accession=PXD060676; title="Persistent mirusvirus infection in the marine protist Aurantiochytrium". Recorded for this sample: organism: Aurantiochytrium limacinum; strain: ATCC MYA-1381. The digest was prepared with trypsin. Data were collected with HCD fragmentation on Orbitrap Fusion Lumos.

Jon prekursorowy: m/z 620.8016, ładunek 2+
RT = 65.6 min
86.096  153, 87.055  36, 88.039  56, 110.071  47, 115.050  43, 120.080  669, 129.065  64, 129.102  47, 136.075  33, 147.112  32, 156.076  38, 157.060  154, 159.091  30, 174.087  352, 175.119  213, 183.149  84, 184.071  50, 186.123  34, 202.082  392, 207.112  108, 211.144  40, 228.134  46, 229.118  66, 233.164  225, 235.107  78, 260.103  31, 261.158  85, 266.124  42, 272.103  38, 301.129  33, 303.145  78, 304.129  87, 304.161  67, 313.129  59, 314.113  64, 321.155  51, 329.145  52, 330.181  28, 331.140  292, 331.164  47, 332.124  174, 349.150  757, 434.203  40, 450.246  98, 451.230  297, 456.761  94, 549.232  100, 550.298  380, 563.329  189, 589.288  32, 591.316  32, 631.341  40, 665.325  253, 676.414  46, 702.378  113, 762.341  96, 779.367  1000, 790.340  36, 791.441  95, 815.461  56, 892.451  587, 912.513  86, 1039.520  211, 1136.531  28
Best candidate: NSFINDVFER (99%)
PTMs: none
Elemental formula: C55H81N15O18
Calculated monoisotopic mass: 1239.5884 Da
Backbone bonds with an ion: 8 of 9
Measured neutral mass: 1239.589 Da
Termini: one end was not made by the enzyme
Residues whose order the peaks leave open: N1-S2
Peak annotations: 86.096 [imm. L/I], 87.055 [a1], 88.039 [imm. D], 120.080 [imm. F], 174.087 [a2], 175.119 [y1], 184.071 [b2-H2O], 202.082 [b2], 207.112 [internal SF-CO], 228.134 [internal IN], 233.164 [internal FI-CO], 235.107 [internal SF], 261.158 [internal FI], 304.161 [y2], 321.155 [a3], 329.145 [internal NDV], 331.140 [b3-H2O], 332.124 [b3-NH3], 349.150 [b3], 434.203 [y3-NH3], 451.230 [y3], 550.298 [y4], 665.325 [y5], 762.341 [y6-NH3], 779.367 [y6], 892.451 [y7], 1039.520 [y8]